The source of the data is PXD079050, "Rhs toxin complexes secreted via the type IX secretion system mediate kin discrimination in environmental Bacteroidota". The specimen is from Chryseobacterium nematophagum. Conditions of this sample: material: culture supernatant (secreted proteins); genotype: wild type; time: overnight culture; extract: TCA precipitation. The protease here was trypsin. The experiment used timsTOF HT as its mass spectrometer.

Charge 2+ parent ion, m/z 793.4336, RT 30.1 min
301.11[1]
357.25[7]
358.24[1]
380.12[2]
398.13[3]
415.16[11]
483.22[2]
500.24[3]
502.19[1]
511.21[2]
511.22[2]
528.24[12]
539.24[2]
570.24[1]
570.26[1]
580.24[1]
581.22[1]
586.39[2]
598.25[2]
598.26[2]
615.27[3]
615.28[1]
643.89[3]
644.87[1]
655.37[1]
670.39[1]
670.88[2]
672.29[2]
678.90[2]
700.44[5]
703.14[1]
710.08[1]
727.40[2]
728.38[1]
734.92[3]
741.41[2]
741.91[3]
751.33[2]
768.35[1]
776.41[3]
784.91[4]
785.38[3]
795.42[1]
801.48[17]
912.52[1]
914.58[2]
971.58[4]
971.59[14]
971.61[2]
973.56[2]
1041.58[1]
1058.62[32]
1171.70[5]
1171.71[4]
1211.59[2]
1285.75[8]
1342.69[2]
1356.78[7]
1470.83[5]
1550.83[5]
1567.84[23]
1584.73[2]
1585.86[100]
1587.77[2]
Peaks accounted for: nothing assigned
Candidates: no peptide assigned
Neutral mass: 1584.853 Da